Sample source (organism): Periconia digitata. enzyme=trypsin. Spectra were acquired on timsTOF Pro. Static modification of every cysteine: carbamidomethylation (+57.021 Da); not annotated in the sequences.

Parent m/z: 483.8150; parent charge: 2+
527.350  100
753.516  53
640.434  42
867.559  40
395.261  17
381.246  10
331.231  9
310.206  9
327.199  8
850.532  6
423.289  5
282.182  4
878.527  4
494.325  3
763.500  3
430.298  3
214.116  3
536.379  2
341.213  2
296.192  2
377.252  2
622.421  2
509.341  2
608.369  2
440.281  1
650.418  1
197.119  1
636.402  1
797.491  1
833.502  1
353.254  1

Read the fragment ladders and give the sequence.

A neutral mass of 965.615 Da follows from the precursor at m/z 483.8150 with charge 2+.

Start at 19.018 (water plus a proton) and follow the y series from the C-terminus:
y? 331.231: +312.213 = perhaps R + R
y? 430.298: +99.067 = V
y? 527.350: +97.052 = P
y? 640.434: +113.084 = L/I
y? 753.516: +113.082 = L/I
y? 867.559: +114.043 = N
From the last y ion to the whole peptide (MH+): 99.06 = V

Reading the b ions from the N-terminus, with a proton (1.007) as the start:
b2 214.116: +213.109 = a gap consistent with G + R, or N + V
b3 327.199: +113.083 = L/I
b4 440.281: +113.082 = L/I
b6 636.402: +196.121 = a gap consistent with P + V
How far from the last b ion to MH+ minus water? 312.21 = perhaps R + R

Sequence with mass gaps: VNLLPV{312.213}. Any L could be I.

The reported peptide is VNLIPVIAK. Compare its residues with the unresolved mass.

312.213: IAK, 312.216 by calculation
Its calculated mass is 965.627 Da, and the precursor gives 965.615.

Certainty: confident
Interpreted peaks: 331.23 (y3 +IAK), 430.30 (y4 +V), 527.35 (y5 +P), 640.43 (y6 +I), 753.52 (y7 +L), 867.56 (y8 +N), 214.12 (b2 +VN), 327.20 (b3 +L), 440.28 (b4 +I), 636.40 (b6 +PV), 850.53 (y8-NH3), 341.21 (internal-NLI), 381.25 (internal-PVIA), 423.29 (internal-LIPV)